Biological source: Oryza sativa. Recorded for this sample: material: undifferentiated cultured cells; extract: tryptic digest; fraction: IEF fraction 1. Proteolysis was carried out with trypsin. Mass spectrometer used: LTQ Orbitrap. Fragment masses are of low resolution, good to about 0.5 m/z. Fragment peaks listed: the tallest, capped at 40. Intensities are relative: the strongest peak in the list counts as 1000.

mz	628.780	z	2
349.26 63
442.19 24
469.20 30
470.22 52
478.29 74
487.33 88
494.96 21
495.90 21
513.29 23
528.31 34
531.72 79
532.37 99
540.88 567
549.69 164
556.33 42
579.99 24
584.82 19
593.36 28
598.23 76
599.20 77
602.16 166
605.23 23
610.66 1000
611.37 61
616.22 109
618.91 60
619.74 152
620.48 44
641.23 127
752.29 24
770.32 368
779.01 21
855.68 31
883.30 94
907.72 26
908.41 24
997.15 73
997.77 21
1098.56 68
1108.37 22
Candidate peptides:
* ASTNLEYESDK, 99%
PTMs: none; Chemical formula: C52H81N13O23; Calculated monoisotopic mass: 1255.5568 Da; Share of listed intensity explained: 54%; Observed mass: 1255.545 Da; Stretches of unproven order: T3-N4, S9-K11
Peak labels: 349.26 y3, 442.19 y7++, 469.20 b5-H2O, 470.22 b5-NH3, 478.29 y4, 487.33 b5, 540.88 y9-H2O++, 549.69 y9++, 593.36 y10++, 598.23 b6-H2O, 599.20 b6-NH3, 616.22 b6, 619.74 parent-H2O++, 641.23 y5, 752.29 y6-H2O, 770.32 y6, 883.30 y7, 908.41 b8, 1098.56 y9